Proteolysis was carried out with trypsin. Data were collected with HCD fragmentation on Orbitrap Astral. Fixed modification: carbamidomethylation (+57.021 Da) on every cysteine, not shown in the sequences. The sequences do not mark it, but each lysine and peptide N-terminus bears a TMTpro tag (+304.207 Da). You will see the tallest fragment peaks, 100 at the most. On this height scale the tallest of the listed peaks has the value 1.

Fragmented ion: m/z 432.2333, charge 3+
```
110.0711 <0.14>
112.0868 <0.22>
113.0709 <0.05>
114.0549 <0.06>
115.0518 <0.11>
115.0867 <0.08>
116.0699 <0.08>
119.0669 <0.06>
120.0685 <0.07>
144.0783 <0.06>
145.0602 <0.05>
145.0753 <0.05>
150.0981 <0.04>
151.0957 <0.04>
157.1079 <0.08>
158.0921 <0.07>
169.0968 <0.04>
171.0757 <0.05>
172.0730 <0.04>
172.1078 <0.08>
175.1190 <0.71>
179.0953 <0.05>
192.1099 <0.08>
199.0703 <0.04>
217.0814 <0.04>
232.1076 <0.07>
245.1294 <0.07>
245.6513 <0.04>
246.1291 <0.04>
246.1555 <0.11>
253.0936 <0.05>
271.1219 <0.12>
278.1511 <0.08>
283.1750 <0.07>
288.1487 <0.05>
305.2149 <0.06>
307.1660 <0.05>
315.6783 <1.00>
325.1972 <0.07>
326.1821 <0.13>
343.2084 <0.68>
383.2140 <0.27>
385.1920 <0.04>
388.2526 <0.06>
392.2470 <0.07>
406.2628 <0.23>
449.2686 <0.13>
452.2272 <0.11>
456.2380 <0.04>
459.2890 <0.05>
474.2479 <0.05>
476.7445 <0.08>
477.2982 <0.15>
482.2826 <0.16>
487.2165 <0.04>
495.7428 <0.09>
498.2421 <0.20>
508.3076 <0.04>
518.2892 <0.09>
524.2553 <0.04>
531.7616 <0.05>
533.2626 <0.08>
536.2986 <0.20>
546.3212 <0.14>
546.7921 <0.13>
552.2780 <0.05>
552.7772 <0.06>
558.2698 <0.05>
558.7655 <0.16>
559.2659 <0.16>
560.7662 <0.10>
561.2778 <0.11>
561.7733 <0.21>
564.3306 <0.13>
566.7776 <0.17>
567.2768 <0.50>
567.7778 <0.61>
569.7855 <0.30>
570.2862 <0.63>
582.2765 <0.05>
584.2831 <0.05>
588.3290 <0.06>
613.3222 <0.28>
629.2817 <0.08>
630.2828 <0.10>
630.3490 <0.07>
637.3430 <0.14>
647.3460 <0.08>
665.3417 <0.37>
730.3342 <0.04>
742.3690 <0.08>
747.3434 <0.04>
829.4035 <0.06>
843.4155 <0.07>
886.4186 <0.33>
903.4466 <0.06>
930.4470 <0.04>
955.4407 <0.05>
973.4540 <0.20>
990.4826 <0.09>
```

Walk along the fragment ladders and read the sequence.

A precursor at m/z 432.2333 with charge 3+ means a neutral mass of 1293.678 Da.

From the C-terminus, the y series, with water plus one proton (19.018) as its origin:
y1 175.1190: +156.1012 = R
y2 246.1555: +71.0365 = A
y3 343.2084: +97.0529 = P
y5 630.3490: +287.1406 = tentatively M + R, or T + W, order unknown
y(n) 903.4466: +273.0976 = tentatively C(+57.02) + L/I, or S + W, order unknown
Intact peptide (MH+) less the final y ion: 391.24 = S with the terminal +304.21

Here is the b series, read from the N-terminus and starting from a proton (1.007):
b1 392.2470: +391.2397 = S with the terminal +304.21
b2 449.2686: +57.0216 = G
b3 536.2986: +87.0300 = S
b4 665.3417: +129.0431 = E

These steps get as far as SGSE<gap 287.1406>PAR, leaving the gaps open.

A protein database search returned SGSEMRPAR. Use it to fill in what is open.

MR accounts for the 287.1406 gap (calc. 287.142).
Peptide mass: 1293.678 Da (calculated).

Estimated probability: 99%
Identified fragments:
ion	m/z
y5^2+	315.6783
y1	175.1190
y3	343.2084
b4	665.3417
y8-NH3	886.4186
y5-NH3	613.3222
imm R-NH3	112.0868
b3	536.2986
y4-NH3	482.2826
a4	637.3430
b2	449.2686
y3-NH3	326.1821
y8^2+	452.2272
y2	246.1555
b3-H2O	518.2892
y1-H2O	157.1079
y6-NH3	742.3690
y3^2+	172.1078
b6^2+	476.7445
b1	392.2470
y1-NH3	158.0921
y5	630.3490
y3-H2O	325.1972
whole tag	305.2149
y7-NH3	829.4035
y8	903.4466
b8-NH3^2+ iso1	552.7772
b8-NH3^2+	552.2780
y5-NH3^2+	307.1660
a3	508.3076
int MRPA	456.2380